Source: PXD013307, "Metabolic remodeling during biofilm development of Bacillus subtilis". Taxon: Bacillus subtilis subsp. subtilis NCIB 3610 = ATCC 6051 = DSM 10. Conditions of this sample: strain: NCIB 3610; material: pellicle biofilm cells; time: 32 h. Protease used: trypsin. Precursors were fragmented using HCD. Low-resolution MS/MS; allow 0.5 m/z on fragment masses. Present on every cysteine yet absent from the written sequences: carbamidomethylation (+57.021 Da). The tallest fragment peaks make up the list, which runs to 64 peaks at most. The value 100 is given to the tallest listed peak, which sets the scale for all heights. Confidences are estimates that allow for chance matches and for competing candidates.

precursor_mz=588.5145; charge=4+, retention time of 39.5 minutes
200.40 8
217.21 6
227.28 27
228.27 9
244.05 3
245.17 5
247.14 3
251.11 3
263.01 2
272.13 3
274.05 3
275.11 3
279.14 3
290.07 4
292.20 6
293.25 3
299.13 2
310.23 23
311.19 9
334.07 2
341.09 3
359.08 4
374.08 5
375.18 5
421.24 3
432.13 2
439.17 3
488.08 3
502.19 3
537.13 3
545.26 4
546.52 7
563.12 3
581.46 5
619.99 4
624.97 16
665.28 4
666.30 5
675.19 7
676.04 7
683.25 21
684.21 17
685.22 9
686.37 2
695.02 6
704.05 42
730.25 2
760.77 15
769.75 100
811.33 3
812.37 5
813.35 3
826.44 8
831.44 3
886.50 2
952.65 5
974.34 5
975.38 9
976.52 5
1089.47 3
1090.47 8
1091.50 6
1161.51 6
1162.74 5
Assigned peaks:
275.11	y2
546.52	y9++
619.99	y10++
334.07	b3
Matches: {"GIYDDQEEYFHDMAQAYKK": "fairly confident, 90%"}
PTMs: none | Formula: C105H147N25O35S | Theoretical neutral mass: 2350.0212 Da | Intensity explained: 3% | Bonds covered: 4 of 18 | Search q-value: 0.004 | Source protein: Uncharacterized protein YxjH (yxjH, P42319) | Species: Bacillus subtilis | Order not shown by the fragments: G1-Y3, D4-Y9, H11-Y17